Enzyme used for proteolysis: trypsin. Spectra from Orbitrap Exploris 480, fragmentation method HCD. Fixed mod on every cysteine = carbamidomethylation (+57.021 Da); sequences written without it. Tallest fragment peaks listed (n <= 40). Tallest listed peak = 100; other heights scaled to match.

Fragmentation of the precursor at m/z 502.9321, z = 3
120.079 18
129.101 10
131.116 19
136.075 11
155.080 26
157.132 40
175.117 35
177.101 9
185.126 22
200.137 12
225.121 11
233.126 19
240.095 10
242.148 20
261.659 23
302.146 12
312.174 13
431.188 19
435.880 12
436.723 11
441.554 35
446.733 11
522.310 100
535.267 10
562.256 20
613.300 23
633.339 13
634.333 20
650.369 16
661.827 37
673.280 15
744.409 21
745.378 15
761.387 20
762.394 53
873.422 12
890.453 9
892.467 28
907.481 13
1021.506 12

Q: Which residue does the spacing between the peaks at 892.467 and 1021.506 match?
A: The spacing of 129.039 matches glutamate (E), whose residue mass is 129.043.

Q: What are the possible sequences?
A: IAPGFEGGQQPLHR
Reliability: very strong

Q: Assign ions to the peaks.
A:
mz,ion
175.12,y1 +R
312.17,y2 +H
522.31,y4 +PL
261.66,y4(2+)
650.37,y5 +Q
892.47,y8 +GGQ
446.73,y8(2+)
1021.51,y9 +E
613.30,y11(2+) +GF
661.83,y12(2+) +P
441.55,y12(3+)
185.13,b2 +IA
633.34,y5-NH3
157.13,a2
155.08,internal PG
302.15,internal PGF
431.19,internal PGFE
120.08,Imm-F